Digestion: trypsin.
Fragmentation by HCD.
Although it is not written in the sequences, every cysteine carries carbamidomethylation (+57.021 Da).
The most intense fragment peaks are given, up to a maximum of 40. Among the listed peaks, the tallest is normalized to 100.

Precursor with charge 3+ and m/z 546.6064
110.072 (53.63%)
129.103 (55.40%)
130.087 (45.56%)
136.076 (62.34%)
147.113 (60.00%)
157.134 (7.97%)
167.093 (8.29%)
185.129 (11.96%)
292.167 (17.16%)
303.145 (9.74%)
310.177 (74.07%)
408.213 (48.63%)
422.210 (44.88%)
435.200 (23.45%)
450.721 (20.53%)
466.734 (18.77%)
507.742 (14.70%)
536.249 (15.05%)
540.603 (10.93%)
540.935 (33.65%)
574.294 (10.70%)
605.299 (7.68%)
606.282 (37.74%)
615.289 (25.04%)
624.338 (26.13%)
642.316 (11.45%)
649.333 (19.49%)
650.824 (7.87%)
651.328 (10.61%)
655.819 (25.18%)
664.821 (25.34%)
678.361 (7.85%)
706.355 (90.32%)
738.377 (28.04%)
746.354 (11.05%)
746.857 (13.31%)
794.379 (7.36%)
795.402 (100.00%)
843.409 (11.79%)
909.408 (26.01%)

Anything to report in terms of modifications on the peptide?
No.

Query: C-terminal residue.
K, that is, lysine.

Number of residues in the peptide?
15 amino acid residues.

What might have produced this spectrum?
YRDTLGHGNGGTVYK, 99%

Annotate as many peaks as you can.
ion	m/z
immonium H	110.07
y(1)-H2O	129.10
y(1)-NH3	130.09
immonium Y	136.08
y(1)	147.11
y(2)-H2O	292.17
b(2)-NH3	303.15
y(2)	310.18
b(7)++	422.21
b(3)	435.20
b(8)++	450.72
y(9)++	466.73
b(9)++	507.74
b(4)	536.25
parent-H2O+++	540.60
parent-NH3+++	540.94
b(12)-H2O++	606.28
b(12)++	615.29
y(6)	624.34
b(5)	649.33
y(13)-H2O++	650.82
y(13)-H2O++ isotope	651.33
b(13)-H2O++	655.82
b(13)++	664.82
a(6)	678.36
b(6)	706.36
y(7)	738.38
b(14)++	746.35
b(14)++ isotope	746.86
y(8)	795.40
b(7)	843.41

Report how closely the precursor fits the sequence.
Compared with the calculated m/z (546.6059), the error amounts to +1.0 ppm.